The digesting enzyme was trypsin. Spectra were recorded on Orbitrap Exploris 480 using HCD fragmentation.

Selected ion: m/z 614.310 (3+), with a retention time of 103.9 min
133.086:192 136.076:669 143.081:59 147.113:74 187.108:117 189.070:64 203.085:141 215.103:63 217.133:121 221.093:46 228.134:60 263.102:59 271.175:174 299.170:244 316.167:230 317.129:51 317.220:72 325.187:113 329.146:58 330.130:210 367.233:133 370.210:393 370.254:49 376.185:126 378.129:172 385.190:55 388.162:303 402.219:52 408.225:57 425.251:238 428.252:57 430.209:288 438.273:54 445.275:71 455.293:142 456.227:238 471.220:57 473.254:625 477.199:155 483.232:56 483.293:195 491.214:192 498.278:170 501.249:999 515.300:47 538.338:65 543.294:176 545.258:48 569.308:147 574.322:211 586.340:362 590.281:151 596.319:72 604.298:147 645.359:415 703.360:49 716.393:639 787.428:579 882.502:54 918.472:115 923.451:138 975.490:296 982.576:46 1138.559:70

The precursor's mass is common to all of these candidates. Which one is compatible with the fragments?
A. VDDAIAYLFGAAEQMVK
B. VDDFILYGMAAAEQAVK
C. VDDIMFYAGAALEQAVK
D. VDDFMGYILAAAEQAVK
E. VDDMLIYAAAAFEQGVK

VDDFILYGMAAAEQAVK, listed as B. Matched b and y ions by option: 3 for A, 16 for B, 6 for C, 10 for D and 3 for E.

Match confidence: 99%
Marked peaks: immonium Y at 136.076; y7 at 716.393; y8 at 787.428; y6 at 645.359; y10 at 975.490; internal QAV at 299.170; y5 at 574.322; b3 at 330.130; internal DDFI at 491.214; internal DDF at 378.129; b4 at 477.199; b5 at 590.281; b8 at 923.451; internal DFI at 376.185; a2 at 187.108; y9 at 918.472; y1 at 147.113; y3 at 317.220; y4 at 445.275; y11 at 1138.559; b2 at 215.103; internal AEQ at 329.146; y4-17 at 428.252; b6 at 703.360